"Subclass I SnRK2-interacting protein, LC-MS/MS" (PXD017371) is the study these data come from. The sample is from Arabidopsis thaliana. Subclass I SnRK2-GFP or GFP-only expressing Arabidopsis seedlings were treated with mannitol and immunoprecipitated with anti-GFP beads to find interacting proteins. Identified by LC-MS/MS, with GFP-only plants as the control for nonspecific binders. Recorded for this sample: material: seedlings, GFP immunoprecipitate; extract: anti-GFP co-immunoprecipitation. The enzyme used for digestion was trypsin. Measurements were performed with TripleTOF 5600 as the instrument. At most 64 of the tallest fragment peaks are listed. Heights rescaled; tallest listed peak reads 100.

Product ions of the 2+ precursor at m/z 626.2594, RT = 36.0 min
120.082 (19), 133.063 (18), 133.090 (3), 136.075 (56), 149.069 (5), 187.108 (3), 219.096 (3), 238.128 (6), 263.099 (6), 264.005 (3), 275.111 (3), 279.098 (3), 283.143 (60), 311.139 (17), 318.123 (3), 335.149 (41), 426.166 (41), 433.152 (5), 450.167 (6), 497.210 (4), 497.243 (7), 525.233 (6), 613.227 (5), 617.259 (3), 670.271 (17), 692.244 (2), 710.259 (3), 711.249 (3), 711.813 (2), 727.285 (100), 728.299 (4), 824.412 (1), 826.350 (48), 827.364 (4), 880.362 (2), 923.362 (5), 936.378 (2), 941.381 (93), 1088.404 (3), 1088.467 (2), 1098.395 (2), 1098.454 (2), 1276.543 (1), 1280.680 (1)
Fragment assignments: {"335.15": "y2", "670.27": "y5", "727.29": "y6", "826.35": "y7", "941.38": "y8", "311.14": "b2", "426.17": "b3", "525.23": "b4", "318.12": "y2-NH3", "433.15": "y3-NH3", "710.26": "y6-NH3", "923.36": "y8-H2O", "283.14": "a2", "497.24": "a4", "617.26": "parent-H2O^2", "279.10": "internal YD", "120.08": "imm F", "136.08": "imm Y"}
Proposed peptide: YFDVGGYDC(cam)R
Estimated confidence: 99%
Monoisotopic mass: 1250.5026 Da
Precursor mass error: +1.3 ppm
Explained intensity: 84%
Backbone bonds with an ion: 5 of 9
Order taken from the database: Y1-F2, G6-D8, C9-R10